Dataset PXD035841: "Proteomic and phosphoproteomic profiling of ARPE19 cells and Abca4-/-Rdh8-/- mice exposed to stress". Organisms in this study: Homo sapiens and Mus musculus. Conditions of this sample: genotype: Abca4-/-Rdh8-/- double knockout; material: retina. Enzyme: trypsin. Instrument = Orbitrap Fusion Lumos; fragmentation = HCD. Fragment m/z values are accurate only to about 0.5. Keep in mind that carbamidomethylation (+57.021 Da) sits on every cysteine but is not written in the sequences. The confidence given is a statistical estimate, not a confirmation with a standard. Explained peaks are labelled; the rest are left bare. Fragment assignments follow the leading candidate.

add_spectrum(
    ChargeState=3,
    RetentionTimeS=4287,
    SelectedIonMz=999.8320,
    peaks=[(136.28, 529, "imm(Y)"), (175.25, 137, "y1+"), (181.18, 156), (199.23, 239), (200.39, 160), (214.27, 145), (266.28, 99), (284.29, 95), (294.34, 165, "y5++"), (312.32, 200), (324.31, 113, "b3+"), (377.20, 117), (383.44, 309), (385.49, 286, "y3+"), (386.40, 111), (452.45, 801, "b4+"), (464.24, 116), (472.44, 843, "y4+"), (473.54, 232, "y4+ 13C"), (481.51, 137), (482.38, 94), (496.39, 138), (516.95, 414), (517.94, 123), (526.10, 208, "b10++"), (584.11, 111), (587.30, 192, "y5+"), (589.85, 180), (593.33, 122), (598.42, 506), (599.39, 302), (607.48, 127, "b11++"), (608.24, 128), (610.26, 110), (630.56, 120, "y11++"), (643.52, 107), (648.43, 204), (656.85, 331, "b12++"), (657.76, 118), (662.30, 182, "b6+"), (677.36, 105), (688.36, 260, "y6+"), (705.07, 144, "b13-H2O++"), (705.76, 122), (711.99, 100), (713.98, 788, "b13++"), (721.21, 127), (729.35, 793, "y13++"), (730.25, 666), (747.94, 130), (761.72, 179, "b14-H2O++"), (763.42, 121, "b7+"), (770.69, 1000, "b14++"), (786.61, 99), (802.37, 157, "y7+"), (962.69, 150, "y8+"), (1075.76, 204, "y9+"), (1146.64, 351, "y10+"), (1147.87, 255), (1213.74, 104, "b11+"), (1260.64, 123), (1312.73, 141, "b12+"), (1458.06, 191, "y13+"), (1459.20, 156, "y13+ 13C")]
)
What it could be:
  ADHQPLTEASYVNLPTIALCNTDSPLR with an M+1 precursor (prob. 85%)
Mods: only the fixed ones
Calculated monoisotopic mass: 2995.4709 Da
Bond coverage: 19 of 26
Order not fixed by the main ion series: A1-H3, P5-L6, E8-S10, P15-T16, P25-L26